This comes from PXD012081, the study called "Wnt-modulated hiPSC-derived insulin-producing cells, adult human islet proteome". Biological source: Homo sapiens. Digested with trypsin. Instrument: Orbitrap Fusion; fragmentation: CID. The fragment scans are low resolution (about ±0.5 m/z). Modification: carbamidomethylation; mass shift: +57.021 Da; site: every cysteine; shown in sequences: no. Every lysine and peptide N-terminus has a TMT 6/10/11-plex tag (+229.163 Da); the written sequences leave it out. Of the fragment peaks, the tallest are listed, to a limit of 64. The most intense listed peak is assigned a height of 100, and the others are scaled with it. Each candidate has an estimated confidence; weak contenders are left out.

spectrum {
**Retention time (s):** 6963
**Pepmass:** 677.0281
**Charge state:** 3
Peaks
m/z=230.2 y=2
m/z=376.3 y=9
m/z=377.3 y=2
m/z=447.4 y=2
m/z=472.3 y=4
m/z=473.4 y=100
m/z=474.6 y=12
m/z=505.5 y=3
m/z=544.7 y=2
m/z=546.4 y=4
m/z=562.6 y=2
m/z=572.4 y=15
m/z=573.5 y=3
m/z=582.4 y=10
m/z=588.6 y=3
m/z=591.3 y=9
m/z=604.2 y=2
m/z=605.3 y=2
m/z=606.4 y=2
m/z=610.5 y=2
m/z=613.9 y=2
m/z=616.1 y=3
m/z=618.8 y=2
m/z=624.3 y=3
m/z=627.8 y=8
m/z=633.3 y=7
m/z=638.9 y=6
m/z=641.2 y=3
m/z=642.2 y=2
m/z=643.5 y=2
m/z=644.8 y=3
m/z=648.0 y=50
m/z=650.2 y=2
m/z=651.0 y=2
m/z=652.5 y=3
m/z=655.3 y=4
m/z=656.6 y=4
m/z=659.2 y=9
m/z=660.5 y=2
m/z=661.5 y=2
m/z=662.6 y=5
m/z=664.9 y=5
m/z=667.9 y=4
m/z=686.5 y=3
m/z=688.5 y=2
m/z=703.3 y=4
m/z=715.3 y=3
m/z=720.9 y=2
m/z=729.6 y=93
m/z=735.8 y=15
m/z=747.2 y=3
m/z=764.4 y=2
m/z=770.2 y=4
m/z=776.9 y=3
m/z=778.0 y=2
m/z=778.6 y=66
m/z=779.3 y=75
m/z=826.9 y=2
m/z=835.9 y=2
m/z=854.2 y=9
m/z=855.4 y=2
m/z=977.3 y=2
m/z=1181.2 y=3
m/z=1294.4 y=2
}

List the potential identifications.
VCDSYPTELYVPK
How sure: very strong, 99%

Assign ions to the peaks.
y1 (376.3) | y1 13C (377.3) | y2 (473.4) | y2 13C (474.6) | y3 (572.4) | y3 13C (573.5) | b8-H2O 2+ (582.4) | y8 2+ (588.6) | b8 2+ (591.3) | b3 (604.2) | b9-H2O 2+ (638.9) | b9 2+ (648.0) | b10 2+ (729.6) | y4 (735.8) | b11 2+ (779.3) | b5 (854.2) | b5 13C (855.4)

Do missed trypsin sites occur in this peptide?
No site was missed.

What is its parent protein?
Phosphatidylinositol-3-phosphate phosphatase MTMR7 (MTMR7, Q9Y216), residues 157 to 169.

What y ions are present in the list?
y1, y2, y3, y4 and y8.